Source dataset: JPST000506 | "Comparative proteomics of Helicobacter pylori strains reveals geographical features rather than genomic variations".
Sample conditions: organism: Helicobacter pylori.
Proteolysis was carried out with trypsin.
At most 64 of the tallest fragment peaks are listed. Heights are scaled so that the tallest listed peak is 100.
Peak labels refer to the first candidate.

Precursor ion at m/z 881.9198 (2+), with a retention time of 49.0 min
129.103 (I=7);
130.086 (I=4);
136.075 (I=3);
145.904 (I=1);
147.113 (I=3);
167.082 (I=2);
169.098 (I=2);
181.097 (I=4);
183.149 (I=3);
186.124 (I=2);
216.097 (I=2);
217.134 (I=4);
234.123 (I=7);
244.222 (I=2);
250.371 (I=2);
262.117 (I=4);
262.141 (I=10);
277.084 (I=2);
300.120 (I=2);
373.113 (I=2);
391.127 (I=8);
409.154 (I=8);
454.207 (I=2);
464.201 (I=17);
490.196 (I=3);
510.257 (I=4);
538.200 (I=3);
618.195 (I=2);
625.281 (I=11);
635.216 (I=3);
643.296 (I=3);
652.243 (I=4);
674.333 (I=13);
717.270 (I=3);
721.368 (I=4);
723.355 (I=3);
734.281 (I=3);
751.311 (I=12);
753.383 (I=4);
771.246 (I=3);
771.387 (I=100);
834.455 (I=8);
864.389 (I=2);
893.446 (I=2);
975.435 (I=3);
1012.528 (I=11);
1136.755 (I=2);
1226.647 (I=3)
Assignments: 147.113 [y1 +K] | 262.141 [y2 +D] | 464.201 [y4 +SD] | 674.333 [y6 +PI] | 771.387 [y7 +P] | 1012.528 [y9 +IQ] | 262.117 [b2 +NF] | 409.154 [b3 +M[Oxidation]] | 538.200 [b4 +E] | 652.243 [b5 +N] | 751.311 [b6 +V] | 864.389 [b7 +I] | 129.103 [y1-H2O] | 130.086 [y1-NH3] | 753.383 [y7-H2O] | 635.216 [b5-NH3] | 734.281 [b6-NH3] | 975.435 [b8-NH3] | 234.123 [a2] | 277.084 [M[Oxidation]E internal] | 391.127 [M[Oxidation]EN internal] | 490.196 [M[Oxidation]ENV internal] | 510.257 [PPISD internal] | 625.281 [PPISDD internal]
Sequence: NFM[Oxidation]ENVIQPPISDDK
Confidence in the match: 0.99
Molecular formula: C76H119N19O27S | Share of listed intensity explained: 79% | Bonds covered: 11 of 14 | Source protein: Cag pathogenicity island protein CagA (CagA, A0A097ZNM1) | Protein's organism: Helicobacter pylori